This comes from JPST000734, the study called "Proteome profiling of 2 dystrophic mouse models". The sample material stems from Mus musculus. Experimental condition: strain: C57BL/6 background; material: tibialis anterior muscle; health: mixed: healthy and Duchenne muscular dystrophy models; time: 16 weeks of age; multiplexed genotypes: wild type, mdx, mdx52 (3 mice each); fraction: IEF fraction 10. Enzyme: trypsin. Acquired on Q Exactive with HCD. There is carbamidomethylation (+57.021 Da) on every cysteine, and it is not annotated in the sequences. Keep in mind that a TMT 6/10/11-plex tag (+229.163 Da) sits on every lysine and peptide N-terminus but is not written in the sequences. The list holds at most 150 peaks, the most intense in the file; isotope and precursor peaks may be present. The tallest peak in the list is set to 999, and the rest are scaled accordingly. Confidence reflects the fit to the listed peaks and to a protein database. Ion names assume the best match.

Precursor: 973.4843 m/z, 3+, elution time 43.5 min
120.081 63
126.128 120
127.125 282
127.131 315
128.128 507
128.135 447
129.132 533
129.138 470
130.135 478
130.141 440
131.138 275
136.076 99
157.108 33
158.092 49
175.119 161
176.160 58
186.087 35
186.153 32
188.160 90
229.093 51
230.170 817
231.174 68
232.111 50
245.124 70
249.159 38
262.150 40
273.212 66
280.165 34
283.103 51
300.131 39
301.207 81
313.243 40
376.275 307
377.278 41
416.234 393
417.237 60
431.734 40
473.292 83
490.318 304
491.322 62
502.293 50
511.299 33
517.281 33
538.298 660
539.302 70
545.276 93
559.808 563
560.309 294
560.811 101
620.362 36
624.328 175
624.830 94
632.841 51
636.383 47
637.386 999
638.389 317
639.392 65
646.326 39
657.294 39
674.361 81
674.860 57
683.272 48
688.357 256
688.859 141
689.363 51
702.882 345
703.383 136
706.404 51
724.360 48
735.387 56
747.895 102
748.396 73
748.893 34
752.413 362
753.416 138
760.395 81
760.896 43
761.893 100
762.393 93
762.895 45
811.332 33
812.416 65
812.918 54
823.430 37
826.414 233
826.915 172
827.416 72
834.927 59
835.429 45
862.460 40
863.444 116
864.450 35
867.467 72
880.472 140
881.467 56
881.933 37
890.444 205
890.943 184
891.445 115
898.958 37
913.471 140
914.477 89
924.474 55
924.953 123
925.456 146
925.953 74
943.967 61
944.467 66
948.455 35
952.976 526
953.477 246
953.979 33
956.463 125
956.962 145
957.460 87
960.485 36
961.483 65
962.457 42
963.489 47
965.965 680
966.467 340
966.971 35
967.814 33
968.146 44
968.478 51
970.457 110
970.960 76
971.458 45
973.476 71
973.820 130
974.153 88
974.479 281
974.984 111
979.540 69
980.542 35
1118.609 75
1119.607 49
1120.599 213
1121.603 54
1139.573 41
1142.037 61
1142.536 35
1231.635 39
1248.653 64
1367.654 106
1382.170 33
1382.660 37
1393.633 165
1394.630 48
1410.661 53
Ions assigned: 120.081 [imm F], 126.128 [reporter], 127.125 [reporter], 127.131 [reporter], 128.128 [reporter], 128.135 [reporter], 129.132 [reporter], 129.138 [reporter], 130.135 [reporter], 130.141 [reporter], 131.138 [reporter], 230.170 [intact tag], 231.174 [intact tag M+1], 273.212 [a1], 301.207 [b1], 376.275 [y1], 377.278 [y1 M+1], 416.234 [b2], 417.237 [b2 M+1], 473.292 [y2-NH3], 490.318 [y2], 491.322 [y2 M+1], 502.293 [b5 2+], 517.281 [a3], 545.276 [b3], 559.808 [b6 2+], 560.309 [b6 2+ M+1], 560.811 [b6 2+ M+2], 620.362 [y3-NH3], 624.328 [b7 2+], 624.830 [b7 2+ M+1], 637.386 [y3], 638.389 [y3 M+1], 639.392 [y3 M+2], 646.326 [b4], 688.357 [b8 2+], 688.859 [b8 2+ M+1], 689.363 [b8 2+ M+2], 703.383 [int(DETK)], 735.387 [y4-NH3], 752.413 [y4], 753.416 [y4 M+1], 761.893 [b9 2+], 762.393 [b9 2+ M+1], 762.895 [b9 2+ M+2], 826.414 [b10 2+], 826.915 [b10 2+ M+1], 827.416 [b10 2+ M+2], 863.444 [y5-NH3], 864.450 [y5-NH3 M+1], 880.472 [y5], 881.933 [b11-NH3 2+], 890.444 [b11 2+], 890.943 [b11 2+ M+1], 891.445 [b11 2+ M+2], 967.814 [precursor-NH3 3+], 968.146 [precursor-NH3 3+ M+1], 968.478 [precursor-NH3 3+ M+2], 970.457 [b12 2+], 970.960 [b12 2+ M+1], 971.458 [b12 2+ M+2], 979.540 [y6], 980.542 [y6 M+1], 1118.609 [b6], 1119.607 [b6 M+1], 1139.573 [y7]
Peptide call: ADETKDEQFEQCVQN(+0.98)FNK, almost certain, 99%
Modifications: deamidation on N15 | Formula: C117[13C]12H199N28[15N]3O43S | Calculated mass: 2917.4372 Da | Error: -2.1 ppm | Matched intensity: 60% | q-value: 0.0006 | From protein: Myc box-dependent-interacting protein 1 (Bin1, O08539) | Protein positions: 36-53 | Protein's organism: Mus musculus | Measured neutral mass: 2917.431 Da | Order not shown by the fragments: none